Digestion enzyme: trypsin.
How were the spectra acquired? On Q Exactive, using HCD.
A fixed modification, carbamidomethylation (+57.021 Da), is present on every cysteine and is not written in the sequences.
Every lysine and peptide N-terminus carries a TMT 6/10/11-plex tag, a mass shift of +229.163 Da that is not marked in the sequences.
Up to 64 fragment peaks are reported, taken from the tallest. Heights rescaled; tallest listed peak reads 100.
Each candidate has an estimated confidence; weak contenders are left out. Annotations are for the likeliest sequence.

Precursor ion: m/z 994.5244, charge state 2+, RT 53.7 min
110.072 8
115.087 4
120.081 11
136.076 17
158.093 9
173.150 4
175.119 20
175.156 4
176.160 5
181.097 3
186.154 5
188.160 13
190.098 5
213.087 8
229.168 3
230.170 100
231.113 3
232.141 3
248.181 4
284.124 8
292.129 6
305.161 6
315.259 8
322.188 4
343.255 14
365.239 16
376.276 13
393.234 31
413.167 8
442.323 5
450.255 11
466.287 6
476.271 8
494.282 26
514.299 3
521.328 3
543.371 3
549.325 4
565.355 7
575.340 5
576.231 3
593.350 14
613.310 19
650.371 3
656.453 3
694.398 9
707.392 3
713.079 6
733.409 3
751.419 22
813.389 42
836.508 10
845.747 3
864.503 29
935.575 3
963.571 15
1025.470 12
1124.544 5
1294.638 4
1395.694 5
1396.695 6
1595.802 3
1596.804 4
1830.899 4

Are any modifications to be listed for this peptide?
No, none to report.

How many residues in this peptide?
Number of residues: 15.

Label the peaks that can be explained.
{"y1 +R": 175.119, "y2 +F": 322.188, "y4 +YQ": 613.310, "y6 +AE": 813.389, "y8 +PD": 1025.470, "y9 +V": 1124.544, "y11 +GL": 1294.638, "y12 +T": 1395.694, "y14 +TV": 1595.802, "b1 +Y": 393.234, "b2 +T": 494.282, "b3 +V": 593.350, "b4 +T": 694.398, "b5 +G": 751.419, "b6 +L": 864.503, "b7 +V": 963.571, "y1-NH3": 158.093, "y2-NH3": 305.161, "b2-H2O": 476.271, "b3-H2O": 575.340, "b5-H2O": 733.409, "a1": 365.239, "a2": 466.287, "a3": 565.355, "a6": 836.508, "a7": 935.575, "int(PD)": 213.087, "int(PDA)": 284.124, "int(YQ)": 292.129, "int(PDAE)": 413.167, "int(PDAEY)": 576.231, "immonium F": 120.081, "immonium Y": 136.076, "cleaved tag": 230.170, "y12 M+1": 1396.695, "y14 M+1": 1596.804}

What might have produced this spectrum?
YTVTGLVPDAEYQFR
Confidence in the match: very strong

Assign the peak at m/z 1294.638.
The peak at m/z 1294.638 belongs to y11, i.e. the last 11 residues (GLVPDAEYQFR), charge 1+.

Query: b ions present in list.
b1, b2, b3, b4, b5, b6 and b7.

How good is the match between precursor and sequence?
The calculated m/z equals 994.5200; accordingly, the error equals +4.5 ppm.

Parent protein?
Titin (Ttn, A2ASS6), residues 32178 to 32192.